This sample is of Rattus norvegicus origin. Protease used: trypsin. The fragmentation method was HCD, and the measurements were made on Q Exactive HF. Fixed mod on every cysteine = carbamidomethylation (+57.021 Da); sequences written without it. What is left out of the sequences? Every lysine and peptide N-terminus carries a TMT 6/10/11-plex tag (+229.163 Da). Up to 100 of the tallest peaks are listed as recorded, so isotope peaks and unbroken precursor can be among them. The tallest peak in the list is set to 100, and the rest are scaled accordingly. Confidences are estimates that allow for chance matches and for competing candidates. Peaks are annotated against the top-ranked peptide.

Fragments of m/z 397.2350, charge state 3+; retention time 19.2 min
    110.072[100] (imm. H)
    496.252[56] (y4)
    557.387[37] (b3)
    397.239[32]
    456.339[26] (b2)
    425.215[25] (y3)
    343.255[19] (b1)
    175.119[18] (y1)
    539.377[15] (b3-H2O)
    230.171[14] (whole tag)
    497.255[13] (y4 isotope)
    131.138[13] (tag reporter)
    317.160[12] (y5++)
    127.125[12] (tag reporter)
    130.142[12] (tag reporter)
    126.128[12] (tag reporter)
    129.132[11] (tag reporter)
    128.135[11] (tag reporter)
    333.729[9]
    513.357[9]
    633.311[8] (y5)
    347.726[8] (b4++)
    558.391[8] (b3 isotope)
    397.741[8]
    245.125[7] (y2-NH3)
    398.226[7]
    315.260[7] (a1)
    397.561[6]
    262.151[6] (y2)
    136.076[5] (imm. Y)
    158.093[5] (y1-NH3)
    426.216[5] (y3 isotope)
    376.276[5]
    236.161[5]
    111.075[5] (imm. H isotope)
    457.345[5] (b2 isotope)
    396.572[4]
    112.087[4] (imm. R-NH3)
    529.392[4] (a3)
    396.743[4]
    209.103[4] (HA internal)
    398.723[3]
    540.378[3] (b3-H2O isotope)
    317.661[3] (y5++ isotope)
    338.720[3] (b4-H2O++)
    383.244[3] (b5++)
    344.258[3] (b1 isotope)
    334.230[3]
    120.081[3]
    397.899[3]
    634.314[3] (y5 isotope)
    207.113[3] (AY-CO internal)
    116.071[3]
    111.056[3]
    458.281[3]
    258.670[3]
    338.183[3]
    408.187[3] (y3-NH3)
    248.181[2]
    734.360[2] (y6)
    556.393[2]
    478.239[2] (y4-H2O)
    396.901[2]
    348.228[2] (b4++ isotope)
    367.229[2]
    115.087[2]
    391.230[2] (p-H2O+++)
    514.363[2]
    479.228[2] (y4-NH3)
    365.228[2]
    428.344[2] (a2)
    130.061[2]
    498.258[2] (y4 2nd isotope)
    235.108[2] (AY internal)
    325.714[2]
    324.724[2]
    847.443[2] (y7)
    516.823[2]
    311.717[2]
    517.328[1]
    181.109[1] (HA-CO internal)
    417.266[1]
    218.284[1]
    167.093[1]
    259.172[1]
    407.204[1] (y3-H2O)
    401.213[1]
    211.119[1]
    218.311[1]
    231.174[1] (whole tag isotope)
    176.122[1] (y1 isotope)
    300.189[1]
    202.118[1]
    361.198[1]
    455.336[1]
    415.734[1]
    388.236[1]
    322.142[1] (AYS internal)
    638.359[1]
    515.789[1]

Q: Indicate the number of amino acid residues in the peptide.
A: Number of residues: 8.

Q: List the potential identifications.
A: ILTHAYSR [0.99]